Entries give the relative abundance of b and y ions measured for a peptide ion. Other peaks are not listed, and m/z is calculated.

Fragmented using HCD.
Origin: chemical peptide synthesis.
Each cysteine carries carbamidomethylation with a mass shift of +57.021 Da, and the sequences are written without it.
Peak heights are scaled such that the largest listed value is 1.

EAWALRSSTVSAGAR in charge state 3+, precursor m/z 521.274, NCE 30
- 175.119: 0.085 <y1+>
- 201.087: 0.080 <b2+>
- 231.127: 0.048 <y5++>
- 246.156: 0.011 <y2+>
- 280.661: 0.012 <y6++>
- 303.178: 0.207 <y3+>
- 374.215: 0.194 <y4+>
- 387.166: 0.011 <b3+>
- 461.247: 0.861 <y5+>
- 496.268: 0.191 <y10++>
- 552.810: 0.391 <y11++>
- 560.315: 0.173 <y6+>
- 588.328: 1.000 <y12++>
- 661.363: 0.093 <y7+>
- 681.368: 0.870 <y13++>
- 716.886: 0.110 <y14++>
- 748.395: 0.029 <y8+>
- 814.421: 0.057 <b7+>
- 835.427: 0.049 <y9+>
- 901.453: 0.015 <b8+>
- 1002.500: 0.052 <b9+>

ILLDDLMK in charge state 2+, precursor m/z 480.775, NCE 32
- 147.113: 0.885 <y1+>
- 227.175: 0.515 <b2+>
- 278.153: 0.248 <y2+>
- 506.264: 0.151 <y4+>
- 570.313: 0.078 <b5+>
- 621.291: 0.222 <y5+>
- 734.375: 1.000 <y6+>
- 814.438: 0.219 <b7+>
- 847.459: 0.375 <y7+>

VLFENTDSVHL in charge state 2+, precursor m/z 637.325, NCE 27
- 132.102: 0.005 <y1+>
- 213.160: 0.646 <b2+>
- 269.161: 0.207 <y2+>
- 360.228: 0.118 <b3+>
- 368.229: 0.026 <y3+>
- 393.193: 0.005 <y7++>
- 455.261: 0.085 <y4+>
- 457.714: 0.010 <y8++>
- 489.271: 0.052 <b4+>
- 531.249: 0.380 <y9++>
- 570.288: 0.113 <y5+>
- 571.777: 0.021 <b10++>
- 587.791: 0.099 <y10++>
- 603.314: 0.014 <b5+>
- 671.336: 0.158 <y6+>
- 704.361: 0.009 <b6+>
- 785.379: 0.487 <y7+>
- 819.388: 0.008 <b7+>
- 906.420: 0.005 <b8+>
- 914.421: 0.447 <y8+>
- 1061.490: 1.000 <y9+>
- 1174.574: 0.083 <y10+>

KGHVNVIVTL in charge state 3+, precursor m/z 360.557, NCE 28
- 132.102: 0.571 <y1+>
- 186.124: 0.077 <b2+>
- 211.629: 0.010 <b4++>
- 233.150: 0.184 <y2+>
- 268.651: 0.277 <b5++>
- 318.185: 0.321 <b6++>
- 323.183: 0.076 <b3+>
- 374.727: 0.086 <b7++>
- 422.251: 0.130 <b4+>
- 536.294: 0.305 <b5+>
- 635.362: 1.000 <b6+>
- 658.413: 0.011 <y6+>
- 748.446: 0.347 <b7+>
- 847.515: 0.067 <b8+>

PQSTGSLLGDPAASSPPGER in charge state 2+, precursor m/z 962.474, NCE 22
- 175.119: 0.049 <y1+>
- 226.119: 0.185 <b2+>
- 313.151: 0.088 <b3+>
- 414.198: 0.071 <b4+>
- 458.236: 0.040 <y4+>
- 471.220: 0.029 <b5+>
- 555.289: 0.395 <y5+>
- 558.252: 0.046 <b6+>
- 642.321: 0.138 <y6+>
- 671.336: 0.124 <b7+>
- 729.353: 0.152 <y7+>
- 784.420: 0.225 <b8+>
- 800.390: 0.083 <y8+>
- 841.441: 0.044 <b9+>
- 849.918: 0.064 <y18++>
- 913.948: 0.039 <y19++>
- 956.468: 0.798 <b10+>
- 968.480: 1.000 <y10+>
- 1083.506: 0.102 <y11+>
- 1124.558: 0.031 <b12+>
- 1140.528: 0.439 <y12+>
- 1195.595: 0.060 <b13+>
- 1253.612: 0.179 <y13+>
- 1282.627: 0.053 <b14+>
- 1366.696: 0.080 <y14+>
- 1369.659: 0.128 <b15+>
- 1453.728: 0.034 <y15+>
- 1510.750: 0.051 <y16+>
- 1611.797: 0.033 <y17+>
- 1698.829: 0.074 <y18+>

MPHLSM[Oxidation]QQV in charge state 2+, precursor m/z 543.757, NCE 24
- 118.086: 0.067 <y1+>
- 246.145: 0.164 <y2+>
- 366.159: 0.059 <b3+>
- 374.203: 0.044 <y3+>
- 421.188: 0.349 <b7++>
- 478.237: 0.013 <y8++>
- 479.243: 0.099 <b4+>
- 485.218: 1.000 <b8++>
- 521.239: 0.060 <y4+>
- 566.276: 0.072 <b5+>
- 608.271: 0.029 <y5+>
- 713.311: 0.217 <b6+>
- 841.370: 0.367 <b7+>
- 858.414: 0.038 <y7+>
- 955.467: 0.031 <y8+>
- 969.428: 0.141 <b8+>

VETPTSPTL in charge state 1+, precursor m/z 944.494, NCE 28
- 229.118: 0.051 <b2+>
- 233.150: 0.046 <y2+>
- 330.166: 0.075 <b3+>
- 330.202: 0.486 <y3+>
- 417.234: 0.216 <y4+>
- 427.219: 0.025 <b4+>
- 518.282: 0.015 <y5+>
- 528.266: 0.051 <b5+>
- 615.335: 1.000 <y6+>
- 712.351: 0.020 <b7+>
- 716.383: 0.361 <y7+>
- 813.399: 0.048 <b8+>

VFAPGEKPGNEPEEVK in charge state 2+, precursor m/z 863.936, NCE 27
- 147.113: 0.034 <y1+>
- 246.181: 0.069 <y2+>
- 247.144: 0.162 <b2+>
- 318.181: 0.066 <b3+>
- 375.224: 0.019 <y3+>
- 415.234: 0.004 <b4+>
- 472.255: 0.004 <b5+>
- 504.266: 0.004 <y4+>
- 563.780: 0.019 <b11++>
- 563.791: 0.019 <y10++>
- 601.319: 0.112 <y5+>
- 628.312: 0.007 <y11++>
- 656.823: 0.015 <y12++>
- 676.828: 0.003 <b13++>
- 705.349: 1.000 <y13++>
- 729.393: 0.020 <b7+>
- 730.362: 0.012 <y6+>
- 740.868: 0.389 <y14++>
- 790.883: 0.014 <b15++>
- 814.402: 0.076 <y15++>
- 826.446: 0.006 <b8+>
- 844.405: 0.007 <y7+>
- 901.426: 0.015 <y8+>
- 997.510: 0.010 <b10+>
- 998.479: 0.332 <y9+>
- 1126.553: 0.105 <b11+>
- 1126.574: 0.105 <y10+>
- 1255.616: 0.009 <y11+>
- 1312.638: 0.032 <y12+>
- 1352.648: 0.015 <b13+>
- 1409.691: 0.164 <y13+>
- 1480.728: 0.031 <y14+>
- 1481.691: 0.052 <b14+>
- 1580.759: 0.024 <b15+>

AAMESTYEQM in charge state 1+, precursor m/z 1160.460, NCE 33
- 143.081: 0.133 <b2+>
- 150.058: 0.280 <y1+>
- 274.122: 0.662 <b3+>
- 278.117: 0.504 <y2+>
- 403.165: 1.000 <b4+>
- 407.159: 0.081 <y3+>
- 490.197: 0.107 <b5+>
- 570.223: 0.061 <y4+>
- 591.244: 0.119 <b6+>
- 671.271: 0.031 <y5+>
- 754.308: 0.053 <b7+>
- 883.350: 0.036 <b8+>

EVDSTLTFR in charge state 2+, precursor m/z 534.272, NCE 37
- 175.119: 0.506 <y1+>
- 229.118: 0.124 <b2+>
- 268.663: 0.007 <y4++>
- 319.187: 0.003 <y5++>
- 322.187: 0.343 <y2+>
- 344.145: 0.009 <b3+>
- 423.235: 0.895 <y3+>
- 431.177: 0.003 <b4+>
- 536.319: 0.743 <y4+>
- 637.367: 0.493 <y5+>
- 724.399: 0.624 <y6+>
- 839.426: 1.000 <y7+>
- 938.494: 0.039 <y8+>

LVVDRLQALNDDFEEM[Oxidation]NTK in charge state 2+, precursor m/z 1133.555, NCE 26
- 362.203: 0.218 <y3+>
- 509.239: 0.188 <y4+>
- 638.281: 0.463 <y5+>
- 767.324: 0.194 <y6+>
- 824.499: 0.595 <b7+>
- 895.536: 0.295 <b8+>
- 914.392: 0.756 <y7+>
- 920.431: 0.938 <y15++>
- 1008.620: 0.506 <b9+>
- 1029.419: 0.709 <y8+>
- 1060.502: 0.273 <b18++>
- 1122.663: 0.250 <b10+>
- 1237.690: 1.000 <b11+>
- 1258.489: 0.185 <y10+>
- 1352.717: 0.638 <b12+>

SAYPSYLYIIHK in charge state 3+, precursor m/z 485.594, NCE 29
- 147.113: 0.091 <y1+>
- 159.076: 0.238 <b2+>
- 255.674: 0.009 <y4++>
- 284.172: 0.236 <y2+>
- 322.140: 0.079 <b3+>
- 337.205: 0.028 <y5++>
- 393.747: 0.019 <y6++>
- 397.256: 0.166 <y3+>
- 419.193: 0.010 <b4+>
- 475.279: 0.018 <y7++>
- 506.225: 0.024 <b5+>
- 510.340: 0.161 <y4+>
- 518.795: 0.054 <y8++>
- 567.321: 1.000 <y9++>
- 648.853: 0.341 <y10++>
- 669.288: 0.041 <b6+>
- 673.403: 0.368 <y5+>
- 782.372: 0.017 <b7+>
- 786.487: 0.188 <y6+>
- 949.551: 0.156 <y7+>
- 1036.583: 0.255 <y8+>
- 1133.635: 0.047 <y9+>